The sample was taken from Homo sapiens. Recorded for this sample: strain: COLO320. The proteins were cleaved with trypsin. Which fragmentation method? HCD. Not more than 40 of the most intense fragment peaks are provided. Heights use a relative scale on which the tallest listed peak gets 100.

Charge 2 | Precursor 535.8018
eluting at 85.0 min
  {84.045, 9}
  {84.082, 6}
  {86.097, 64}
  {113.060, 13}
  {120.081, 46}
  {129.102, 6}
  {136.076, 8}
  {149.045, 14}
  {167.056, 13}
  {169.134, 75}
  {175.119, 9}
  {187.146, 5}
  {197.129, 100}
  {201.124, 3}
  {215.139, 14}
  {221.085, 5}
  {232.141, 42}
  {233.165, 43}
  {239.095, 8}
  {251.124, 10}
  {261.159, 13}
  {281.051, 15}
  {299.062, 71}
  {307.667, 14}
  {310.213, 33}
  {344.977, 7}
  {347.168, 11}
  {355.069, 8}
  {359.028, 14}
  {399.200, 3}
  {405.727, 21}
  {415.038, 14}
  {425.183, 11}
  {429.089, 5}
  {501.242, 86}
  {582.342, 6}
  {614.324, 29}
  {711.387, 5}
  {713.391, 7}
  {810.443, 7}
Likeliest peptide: LFPVLPGN[Deamidated]GR
Confidence: 99%
Mods: deamidation on N8
Formula: C50H79N13O13
Calculated mass: 1069.5920 Da
Precursor mass error: -2.8 ppm
Intensity explained: 70%
Source protein: Cytochrome P450 27C1 (CYP27C1, Q4G0S4)
Taxon: Homo sapiens
Ion assignments:
86.10 → immonium L/I
120.08 → immonium F
169.13 → internal PV-CO
175.12 → y1
197.13 → internal PV
232.14 → y2
233.17 → a2
251.12 → y5 2+
261.16 → b2
307.67 → y6 2+
310.21 → internal PVL
347.17 → y3
405.73 → y8 2+
501.24 → y5
614.32 → y6
713.39 → y7
810.44 → y8